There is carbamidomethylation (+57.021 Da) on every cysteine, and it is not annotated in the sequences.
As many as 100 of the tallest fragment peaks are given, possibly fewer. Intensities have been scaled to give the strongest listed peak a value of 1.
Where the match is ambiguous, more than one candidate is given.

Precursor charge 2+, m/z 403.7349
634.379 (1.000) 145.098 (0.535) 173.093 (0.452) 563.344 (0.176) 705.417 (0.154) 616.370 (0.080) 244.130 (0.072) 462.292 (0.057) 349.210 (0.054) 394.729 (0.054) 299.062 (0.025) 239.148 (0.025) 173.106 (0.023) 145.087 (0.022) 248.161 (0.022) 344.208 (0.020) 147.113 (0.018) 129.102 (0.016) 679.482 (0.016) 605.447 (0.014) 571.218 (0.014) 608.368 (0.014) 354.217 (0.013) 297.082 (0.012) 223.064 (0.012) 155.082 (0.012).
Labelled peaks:
ion	m/z
y6+	634.38
a2+	145.10
b2+	173.09
y5+	563.34
y7+	705.42
y6-H2O+	616.37
b3+	244.13
y4+	462.29
y3+	349.21
p-H2O++	394.73
y2+	248.16
y7-H2O++	344.21
y1+	147.11
y1-H2O+	129.10
b2-H2O+	155.08
Potential peptides: {"TAATLTTK": 0.99}
Theoretical neutral mass: 805.4545 Da | Error: +0.9 ppm | Bonds covered: 7 of 7 | Source protein: Ribonucleoside-diphosphate reductase large subunit (RRM1, P23921) | Position in protein: 63-70 | Organism: Homo sapiens | Neutral mass: 805.455 Da

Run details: This sample is of Homo sapiens origin. Fragmentation by HCD.